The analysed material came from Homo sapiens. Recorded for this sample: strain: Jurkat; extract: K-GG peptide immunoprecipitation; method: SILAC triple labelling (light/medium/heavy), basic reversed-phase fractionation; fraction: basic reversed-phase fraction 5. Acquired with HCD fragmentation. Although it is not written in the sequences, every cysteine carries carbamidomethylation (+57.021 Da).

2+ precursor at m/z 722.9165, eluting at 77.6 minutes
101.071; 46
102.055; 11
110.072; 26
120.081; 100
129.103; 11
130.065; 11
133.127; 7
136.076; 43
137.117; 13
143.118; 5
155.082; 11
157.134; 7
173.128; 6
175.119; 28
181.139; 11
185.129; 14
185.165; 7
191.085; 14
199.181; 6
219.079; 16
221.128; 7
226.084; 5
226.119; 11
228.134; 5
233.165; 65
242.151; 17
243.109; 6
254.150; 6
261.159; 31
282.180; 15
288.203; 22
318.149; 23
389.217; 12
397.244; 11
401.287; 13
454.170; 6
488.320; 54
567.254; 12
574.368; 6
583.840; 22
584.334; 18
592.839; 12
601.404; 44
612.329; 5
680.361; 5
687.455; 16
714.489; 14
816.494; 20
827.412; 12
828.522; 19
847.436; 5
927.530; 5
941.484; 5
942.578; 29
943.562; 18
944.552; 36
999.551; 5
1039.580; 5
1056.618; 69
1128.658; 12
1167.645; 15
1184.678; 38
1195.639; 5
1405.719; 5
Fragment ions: 175.119 y1+; 288.203 y2+; 401.287 y3+; 488.320 y4+; 601.404 y5+; 714.489 y6+; 828.522 y7+; 942.578 y8+; 1056.618 y9+; 1184.678 y10+; 592.839 y10++; 261.159 b2+; 389.217 b3+; 1039.580 y9-NH3+; 1167.645 y10-NH3+; 583.840 y10-H2O++; 584.334 y10-NH3++; 827.412 b7-NH3+; 233.165 a2+; 228.134 internal NL; 242.151 internal LQ; 243.109 internal QN; 101.071 Imm-Q; 120.081 Imm-F
Match: FLQNNNLLSIIR
Est. probability: 0.99
Mods: none | Molecular formula: C65H109N19O18 | Monoisotopic mass: 1443.8198 Da | Explained intensity: 60% | Bonds covered: 10 of 11 | Measured neutral mass: 1443.818 Da